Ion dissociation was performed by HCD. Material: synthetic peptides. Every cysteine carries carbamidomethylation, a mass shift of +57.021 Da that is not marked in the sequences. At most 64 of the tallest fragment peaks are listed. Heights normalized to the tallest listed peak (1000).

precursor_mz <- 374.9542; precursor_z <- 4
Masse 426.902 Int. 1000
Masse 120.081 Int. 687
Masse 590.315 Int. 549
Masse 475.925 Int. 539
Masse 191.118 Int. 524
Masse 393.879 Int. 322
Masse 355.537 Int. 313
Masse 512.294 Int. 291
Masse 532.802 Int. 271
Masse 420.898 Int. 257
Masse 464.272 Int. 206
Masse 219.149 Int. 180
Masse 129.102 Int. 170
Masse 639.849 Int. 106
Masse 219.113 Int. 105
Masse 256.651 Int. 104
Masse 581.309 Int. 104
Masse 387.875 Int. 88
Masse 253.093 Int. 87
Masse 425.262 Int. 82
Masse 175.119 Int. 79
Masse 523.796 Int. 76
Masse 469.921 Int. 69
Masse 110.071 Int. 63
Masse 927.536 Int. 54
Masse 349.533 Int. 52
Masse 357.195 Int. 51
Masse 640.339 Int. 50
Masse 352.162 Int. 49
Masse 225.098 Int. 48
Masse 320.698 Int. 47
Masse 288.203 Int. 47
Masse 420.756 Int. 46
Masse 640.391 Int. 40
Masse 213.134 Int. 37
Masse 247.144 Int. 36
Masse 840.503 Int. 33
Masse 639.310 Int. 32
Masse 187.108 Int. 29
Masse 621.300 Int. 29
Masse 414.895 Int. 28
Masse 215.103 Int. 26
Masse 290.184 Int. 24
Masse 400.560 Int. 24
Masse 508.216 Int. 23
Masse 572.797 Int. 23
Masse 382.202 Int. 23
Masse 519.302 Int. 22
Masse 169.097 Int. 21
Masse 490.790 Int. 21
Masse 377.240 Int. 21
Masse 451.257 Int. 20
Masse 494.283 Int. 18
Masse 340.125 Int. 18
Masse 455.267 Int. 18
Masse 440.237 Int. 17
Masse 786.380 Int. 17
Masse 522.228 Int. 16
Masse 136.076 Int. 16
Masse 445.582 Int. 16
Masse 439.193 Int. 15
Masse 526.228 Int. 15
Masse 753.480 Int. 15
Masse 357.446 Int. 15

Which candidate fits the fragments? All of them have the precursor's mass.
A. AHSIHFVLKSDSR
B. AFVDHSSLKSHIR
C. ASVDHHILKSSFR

Candidate B, AFVDHSSLKSHIR. Ion matches (b and y): 2 for A, 22 for B and 3 for C.

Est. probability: 99%
Peak identities: y1 175.119; y2 288.203; y3 425.262; y3^2 213.134; y4 512.294; y4^2 256.651; y5 640.391; y5^2 320.698; y6 753.480; y6^2 377.240; y7 840.503; y7^2 420.756; y8 927.536; y8^2 464.272; y9^2 532.802; y9^3 355.537; y10^2 590.315; y10^3 393.879; y11^2 639.849; y11^3 426.902; y12^3 475.925; y12^4 357.195; b2 219.113; y4-H2O 494.283; y8-H2O^2 455.267; y9-H2O^2 523.796; y10-H2O^2 581.309; a2 191.118; a3 290.184; internal-VD-CO 187.108; internal-VD 215.103; internal-FV-CO 219.149; internal-HS 225.098; internal-FV 247.144; internal-DH 253.093; internal-DHS 340.125; internal-VDH 352.162; internal-VDHS 439.193; Imm-H 110.071; Imm-F 120.081; y12^4 13C 357.446